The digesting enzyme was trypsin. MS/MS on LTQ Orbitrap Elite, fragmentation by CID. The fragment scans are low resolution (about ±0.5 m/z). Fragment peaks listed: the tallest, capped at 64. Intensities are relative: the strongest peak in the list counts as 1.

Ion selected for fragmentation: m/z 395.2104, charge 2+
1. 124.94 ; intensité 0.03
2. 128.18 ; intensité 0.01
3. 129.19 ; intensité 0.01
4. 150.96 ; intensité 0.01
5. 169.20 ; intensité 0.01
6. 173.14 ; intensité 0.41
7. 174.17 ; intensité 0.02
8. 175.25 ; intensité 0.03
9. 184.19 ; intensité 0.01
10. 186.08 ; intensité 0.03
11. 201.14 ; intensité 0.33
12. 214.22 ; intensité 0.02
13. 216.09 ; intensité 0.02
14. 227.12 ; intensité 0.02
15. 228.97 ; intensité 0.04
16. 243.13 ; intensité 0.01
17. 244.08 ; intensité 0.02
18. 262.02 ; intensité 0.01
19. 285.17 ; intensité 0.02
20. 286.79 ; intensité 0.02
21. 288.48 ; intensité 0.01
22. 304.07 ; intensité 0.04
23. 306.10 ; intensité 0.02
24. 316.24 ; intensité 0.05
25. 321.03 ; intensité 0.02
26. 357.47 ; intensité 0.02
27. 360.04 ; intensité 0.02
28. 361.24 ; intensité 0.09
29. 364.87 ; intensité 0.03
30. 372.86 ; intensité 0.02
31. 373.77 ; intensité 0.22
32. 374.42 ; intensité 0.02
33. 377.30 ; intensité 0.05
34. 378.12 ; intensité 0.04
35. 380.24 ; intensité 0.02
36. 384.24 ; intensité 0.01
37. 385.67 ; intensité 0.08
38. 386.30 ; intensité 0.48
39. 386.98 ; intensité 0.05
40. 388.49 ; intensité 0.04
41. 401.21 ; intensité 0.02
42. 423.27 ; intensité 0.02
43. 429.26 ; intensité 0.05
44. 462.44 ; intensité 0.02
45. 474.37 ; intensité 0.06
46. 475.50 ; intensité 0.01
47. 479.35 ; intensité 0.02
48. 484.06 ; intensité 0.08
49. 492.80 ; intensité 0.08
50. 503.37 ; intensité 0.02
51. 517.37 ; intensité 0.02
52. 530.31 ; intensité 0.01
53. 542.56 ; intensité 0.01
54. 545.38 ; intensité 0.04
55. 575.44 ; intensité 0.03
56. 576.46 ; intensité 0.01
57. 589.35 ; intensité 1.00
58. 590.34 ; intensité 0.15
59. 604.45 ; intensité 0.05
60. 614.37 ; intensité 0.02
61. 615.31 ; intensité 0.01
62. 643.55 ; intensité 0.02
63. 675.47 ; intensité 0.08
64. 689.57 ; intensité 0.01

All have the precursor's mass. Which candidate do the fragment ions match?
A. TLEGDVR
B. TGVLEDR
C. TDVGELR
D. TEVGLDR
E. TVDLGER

(E)
Matches among the b and y ions: 5 for A, 3 for B, 7 for C, 3 for D and 9 for E.

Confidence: 98%
Ions assigned: {"y1": 175.25, "y2": 304.07, "y3": 361.24, "y4": 474.37, "y5": 589.35, "b2": 201.14, "b3": 316.24, "b4": 429.26, "a2": 173.14, "prec-H2O++": 386.30, "y4 13C": 475.50, "y5 13C": 590.34}